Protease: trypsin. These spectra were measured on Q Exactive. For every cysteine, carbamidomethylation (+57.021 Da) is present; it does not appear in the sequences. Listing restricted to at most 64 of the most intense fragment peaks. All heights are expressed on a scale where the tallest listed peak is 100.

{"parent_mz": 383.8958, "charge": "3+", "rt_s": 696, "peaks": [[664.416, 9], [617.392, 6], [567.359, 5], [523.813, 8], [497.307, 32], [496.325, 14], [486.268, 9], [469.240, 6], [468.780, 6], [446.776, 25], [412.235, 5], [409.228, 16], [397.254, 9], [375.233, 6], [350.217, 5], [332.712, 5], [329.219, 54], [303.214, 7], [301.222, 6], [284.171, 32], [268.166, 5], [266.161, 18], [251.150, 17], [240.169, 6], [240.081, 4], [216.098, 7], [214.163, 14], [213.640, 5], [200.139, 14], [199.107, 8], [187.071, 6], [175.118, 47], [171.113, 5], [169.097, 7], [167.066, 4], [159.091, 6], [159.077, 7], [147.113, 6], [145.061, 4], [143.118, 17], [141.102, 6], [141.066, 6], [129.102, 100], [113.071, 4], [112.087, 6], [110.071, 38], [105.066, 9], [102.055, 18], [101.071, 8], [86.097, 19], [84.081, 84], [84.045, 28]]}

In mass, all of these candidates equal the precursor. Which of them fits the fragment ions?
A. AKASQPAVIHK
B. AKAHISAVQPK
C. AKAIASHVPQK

A

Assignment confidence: confident
Identified fragments: 84.045 = imm Q-17, 84.081 = imm K-17, 86.097 = imm L/I, 101.071 = imm Q, 110.071 = imm H, 129.102 = y1-18, 147.113 = y1, 200.139 = b2, 266.161 = y2-18, 268.166 = int PAV, 284.171 = y2, 332.712 = y6(2+), 350.217 = int VIH, 397.254 = y3, 469.240 = b5-17, 486.268 = b5, 496.325 = y4, 567.359 = y5, 664.416 = y6